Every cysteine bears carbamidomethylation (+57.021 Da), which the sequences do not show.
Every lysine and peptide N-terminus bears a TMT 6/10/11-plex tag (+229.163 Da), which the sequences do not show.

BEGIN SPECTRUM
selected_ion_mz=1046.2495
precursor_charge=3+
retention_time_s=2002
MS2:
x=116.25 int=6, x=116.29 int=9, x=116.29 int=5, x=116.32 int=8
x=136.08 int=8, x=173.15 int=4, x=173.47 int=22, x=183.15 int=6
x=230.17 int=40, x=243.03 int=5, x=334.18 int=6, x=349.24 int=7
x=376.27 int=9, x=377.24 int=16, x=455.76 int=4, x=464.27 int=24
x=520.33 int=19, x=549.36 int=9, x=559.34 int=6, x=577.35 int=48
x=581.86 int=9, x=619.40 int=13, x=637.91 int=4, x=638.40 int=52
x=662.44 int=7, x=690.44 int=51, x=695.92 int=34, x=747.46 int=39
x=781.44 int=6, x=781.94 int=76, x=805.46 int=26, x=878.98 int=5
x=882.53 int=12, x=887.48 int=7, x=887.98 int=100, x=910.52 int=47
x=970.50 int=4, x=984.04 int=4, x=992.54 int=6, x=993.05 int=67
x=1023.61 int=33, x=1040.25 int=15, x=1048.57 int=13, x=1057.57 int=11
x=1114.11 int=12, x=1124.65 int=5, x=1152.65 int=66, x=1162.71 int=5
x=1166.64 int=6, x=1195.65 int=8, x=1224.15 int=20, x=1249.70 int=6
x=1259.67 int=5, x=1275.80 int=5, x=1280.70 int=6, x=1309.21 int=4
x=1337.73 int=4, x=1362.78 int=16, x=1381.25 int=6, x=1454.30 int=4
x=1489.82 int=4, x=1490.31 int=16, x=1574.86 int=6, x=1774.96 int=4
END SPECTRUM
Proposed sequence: FSLIGYLEPIPDGDDLKGEVGSK
Chance of being right: 0.99
Modified residues: only the fixed ones
Mass error: -1.4 ppm
Intensity explained: 89%
Bonds covered: 19 of 22
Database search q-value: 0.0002
Measured neutral mass: 3135.727 Da
Matched peaks: 136.08: imm. Y | 230.17: tag ion | 334.18: internal-IGY | 349.24: a1 | 376.27: y1 | 377.24: b1 | 464.27: b2 | 520.33: y3 | 549.36: a3 | 559.34: b3-H2O | 577.35: b3 | 581.86: y7^2+ | 619.40: y4 | 638.40: y8^2+ | 662.44: a4 | 690.44: b4 | 695.92: y9^2+ | 747.46: b5 | 781.94: y11^2+ | 805.46: y6 | 878.98: y13-H2O^2+ | 882.53: a6 | 887.98: y13^2+ | 910.52: b6 | 984.04: y15-H2O^2+ | 993.05: y15^2+ | 1023.61: b7 | 1040.25: parent-H2O^3+ | 1048.57: y16-H2O^2+ | 1057.57: y16^2+ | 1114.11: y17^2+ | 1124.65: a8 | 1152.65: b8 | 1162.71: y7 | 1166.64: b17^2+ | 1195.65: y18^2+ | 1224.15: y19^2+ | 1249.70: b9 | 1259.67: b19^2+ | 1275.80: y8 | 1280.70: y20^2+ | 1309.21: b20^2+ | 1337.73: b21^2+ | 1362.78: b10 | 1574.86: b12 | 1774.96: y13

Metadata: The sample derives from Thermochaetoides thermophila. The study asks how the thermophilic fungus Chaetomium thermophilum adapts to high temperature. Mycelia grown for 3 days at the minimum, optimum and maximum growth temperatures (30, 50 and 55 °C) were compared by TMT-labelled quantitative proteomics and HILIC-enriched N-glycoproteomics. Sample details: strain: CGMCC 3.17990; material: mycelium; medium: CCM medium; time: 3 days growth; temperature: 30, 50 and 55 °C mixed in one TMT set; fraction: 3. The digesting enzyme was trypsin. Setup: Q Exactive Plus, HCD.